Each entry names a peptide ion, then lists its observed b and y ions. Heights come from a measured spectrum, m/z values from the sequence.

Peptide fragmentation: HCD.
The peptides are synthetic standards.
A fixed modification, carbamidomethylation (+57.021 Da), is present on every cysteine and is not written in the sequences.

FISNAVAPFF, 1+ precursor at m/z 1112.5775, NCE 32
m/z: 703.377; Int: 190 "b7" | m/z: 632.340; Int: 190 "b6" | m/z: 533.272; Int: 819 "b5" | m/z: 481.245; Int: 629 "y4" | m/z: 462.235; Int: 120 "b4" | m/z: 410.207; Int: 999 "y3" | m/z: 348.192; Int: 100 "b3" | m/z: 313.155; Int: 460 "y2" | m/z: 261.160; Int: 180 "b2" | m/z: 166.086; Int: 40 "y1"

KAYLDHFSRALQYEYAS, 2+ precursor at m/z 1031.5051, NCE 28
m/z: 1471.696; Int: 48 "y12" | m/z: 1430.754; Int: 48 "b12" | m/z: 1334.638; Int: 95 "y11" | m/z: 1302.695; Int: 95 "b11" | m/z: 1187.569; Int: 95 "y10" | m/z: 1118.574; Int: 48 "b9" | m/z: 978.984; Int: 856 "b16(2+)" | m/z: 943.465; Int: 761 "b15(2+)" | m/z: 931.939; Int: 48 "y15(2+)" | m/z: 875.441; Int: 95 "b7" |
m/z: 861.934; Int: 999 "b14(2+)" | m/z: 797.412; Int: 333 "b13(2+)" | m/z: 728.373; Int: 95 "b6" | m/z: 715.881; Int: 380 "b12(2+)" | m/z: 651.851; Int: 48 "b11(2+)" | m/z: 591.314; Int: 190 "b5" | m/z: 476.287; Int: 48 "b4" | m/z: 363.203; Int: 48 "b3"

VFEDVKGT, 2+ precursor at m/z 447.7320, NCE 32
m/z: 795.388; Int: 440 "y7" | m/z: 648.320; Int: 769 "y6" | m/z: 519.277; Int: 380 "y5" | m/z: 491.214; Int: 210 "b4" | m/z: 404.250; Int: 460 "y4" | m/z: 398.198; Int: 90 "y7(2+)" | m/z: 305.182; Int: 999 "y3" | m/z: 247.144; Int: 330 "b2" | m/z: 177.087; Int: 30 "y2" | m/z: 120.066; Int: 90 "y1"

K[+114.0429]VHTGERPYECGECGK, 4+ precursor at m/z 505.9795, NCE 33
m/z: 1099.418; Int: 70 "y9" | m/z: 889.883; Int: 190 "y15(2+)" | m/z: 840.349; Int: 609 "y14(2+)" | m/z: 771.819; Int: 999 "y13(2+)" | m/z: 736.341; Int: 190 "b11(2+)" | m/z: 721.295; Int: 569 "y12(2+)" | m/z: 710.260; Int: 300 "y6" | m/z: 692.785; Int: 110 "y11(2+)" | m/z: 593.591; Int: 130 "y15(3+)" | m/z: 560.568; Int: 659 "y14(3+)" |
m/z: 550.229; Int: 649 "y5" | m/z: 493.208; Int: 150 "y4" | m/z: 479.272; Int: 40 "b3" | m/z: 364.165; Int: 460 "y3" | m/z: 355.633; Int: 90 "y6(2+)" | m/z: 275.618; Int: 50 "y5(2+)" | m/z: 240.140; Int: 60 "b3(2+)" | m/z: 204.134; Int: 230 "y2" | m/z: 147.113; Int: 100 "y1"

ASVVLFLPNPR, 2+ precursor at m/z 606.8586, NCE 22
m/z: 955.572; Int: 210 "y8" | m/z: 856.504; Int: 619 "y7" | m/z: 743.420; Int: 999 "y6" | m/z: 730.450; Int: 140 "b7" | m/z: 617.366; Int: 140 "b6" | m/z: 596.352; Int: 390 "y5" | m/z: 527.824; Int: 40 "y9(2+)" | m/z: 483.267; Int: 769 "y4" | m/z: 478.290; Int: 60 "y8(2+)" | m/z: 470.297; Int: 240 "b5" |
m/z: 428.756; Int: 30 "y7(2+)" | m/z: 386.215; Int: 20 "y3" | m/z: 357.213; Int: 340 "b4" | m/z: 272.172; Int: 30 "y2" | m/z: 258.145; Int: 200 "b3" | m/z: 159.076; Int: 10 "b2"

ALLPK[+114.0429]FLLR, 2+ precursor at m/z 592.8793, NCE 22
m/z: 1010.640; Int: 20 "b8" | m/z: 1000.630; Int: 90 "y7" | m/z: 897.556; Int: 20 "b7" | m/z: 887.546; Int: 579 "y6" | m/z: 790.493; Int: 20 "y5" | m/z: 637.403; Int: 10 "b5" | m/z: 548.355; Int: 20 "y4" | m/z: 500.819; Int: 609 "y7(2+)" | m/z: 444.277; Int: 999 "y6(2+)" | m/z: 298.213; Int: 160 "b3" |
m/z: 288.203; Int: 30 "y2" | m/z: 185.128; Int: 180 "b2" | m/z: 175.119; Int: 20 "y1"

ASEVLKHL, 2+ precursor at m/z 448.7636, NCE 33
m/z: 825.483; Int: 70 "y7" | m/z: 738.451; Int: 130 "y6" | m/z: 609.408; Int: 300 "y5" | m/z: 510.340; Int: 290 "y4" | m/z: 500.271; Int: 10 "b5" | m/z: 413.245; Int: 300 "y7(2+)" | m/z: 397.256; Int: 260 "y3" | m/z: 387.187; Int: 50 "b4" | m/z: 383.216; Int: 20 "b7(2+)" | m/z: 369.729; Int: 70 "y6(2+)" |
m/z: 305.208; Int: 80 "y5(2+)" | m/z: 288.119; Int: 120 "b3" | m/z: 269.161; Int: 999 "y2" | m/z: 255.674; Int: 20 "y4(2+)" | m/z: 159.076; Int: 220 "b2" | m/z: 132.102; Int: 70 "y1"

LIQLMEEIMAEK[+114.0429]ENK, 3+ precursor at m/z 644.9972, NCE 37
m/z: 1465.666; Int: 130 "y11" | m/z: 1334.626; Int: 160 "y10" | m/z: 1205.583; Int: 170 "y9" | m/z: 1076.541; Int: 310 "y8" | m/z: 970.528; Int: 40 "b8" | m/z: 963.456; Int: 999 "y7" | m/z: 857.444; Int: 150 "b7" | m/z: 832.416; Int: 999 "y6" | m/z: 761.379; Int: 490 "y5" | m/z: 728.401; Int: 90 "b6" |
m/z: 632.336; Int: 519 "y4" | m/z: 599.359; Int: 40 "b5" | m/z: 482.232; Int: 50 "y7(2+)" | m/z: 468.318; Int: 170 "b4" | m/z: 390.198; Int: 170 "y3" | m/z: 355.234; Int: 490 "b3" | m/z: 261.156; Int: 230 "y2" | m/z: 227.175; Int: 360 "b2" | m/z: 147.113; Int: 100 "y1"

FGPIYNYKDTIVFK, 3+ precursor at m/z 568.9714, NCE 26
m/z: 779.419; Int: 999 "y13(2+)" | m/z: 750.909; Int: 952 "y12(2+)" | m/z: 722.408; Int: 70 "y6" | m/z: 702.382; Int: 186 "y11(2+)" | m/z: 645.840; Int: 349 "y10(2+)" | m/z: 607.381; Int: 23 "y5" | m/z: 564.308; Int: 46 "y9(2+)" | m/z: 393.250; Int: 23 "y3" | m/z: 294.181; Int: 93 "y2" | m/z: 205.097; Int: 256 "b2" |
m/z: 147.113; Int: 70 "y1"

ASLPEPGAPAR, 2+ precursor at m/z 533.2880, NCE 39
m/z: 794.416; Int: 390 "y8" | m/z: 697.363; Int: 70 "y7" | m/z: 568.320; Int: 999 "y6" | m/z: 471.267; Int: 140 "y5" | m/z: 414.246; Int: 30 "y4" | m/z: 397.711; Int: 10 "y8(2+)" | m/z: 343.209; Int: 100 "y3" | m/z: 284.664; Int: 260 "y6(2+)" | m/z: 175.119; Int: 70 "y1" | m/z: 159.076; Int: 80 "b2"

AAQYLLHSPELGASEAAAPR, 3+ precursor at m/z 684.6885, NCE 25
m/z: 1351.700; Int: 190 "b13" | m/z: 1280.663; Int: 170 "b12" | m/z: 1223.642; Int: 220 "b11" | m/z: 1168.596; Int: 130 "y12" | m/z: 1110.558; Int: 639 "b10" | m/z: 955.492; Int: 130 "y18(2+)" | m/z: 942.500; Int: 140 "y10" | m/z: 891.463; Int: 639 "y17(2+)" | m/z: 884.462; Int: 120 "b8" | m/z: 855.428; Int: 50 "b17(2+)" |
m/z: 829.416; Int: 999 "y9" | m/z: 819.910; Int: 120 "b16(2+)" | m/z: 809.931; Int: 200 "y16(2+)" | m/z: 797.430; Int: 60 "b7" | m/z: 784.391; Int: 60 "b15(2+)" | m/z: 772.395; Int: 310 "y8" | m/z: 753.389; Int: 190 "y15(2+)" | m/z: 719.870; Int: 180 "b14(2+)" | m/z: 701.358; Int: 959 "y7" | m/z: 696.847; Int: 190 "y14(2+)" |
m/z: 676.354; Int: 290 "b13(2+)" | m/z: 640.835; Int: 529 "b12(2+)" | m/z: 614.326; Int: 579 "y6" | m/z: 612.325; Int: 200 "b11(2+)" | m/z: 584.801; Int: 140 "y12(2+)" | m/z: 555.783; Int: 320 "b10(2+)" | m/z: 547.287; Int: 60 "b5" | m/z: 485.283; Int: 799 "y5" | m/z: 471.754; Int: 100 "y10(2+)" | m/z: 434.203; Int: 50 "b4" |
m/z: 414.246; Int: 669 "y4" | m/z: 351.182; Int: 100 "y7(2+)" | m/z: 343.209; Int: 350 "y3" | m/z: 272.172; Int: 300 "y2" | m/z: 271.140; Int: 220 "b3" | m/z: 143.081; Int: 130 "b2"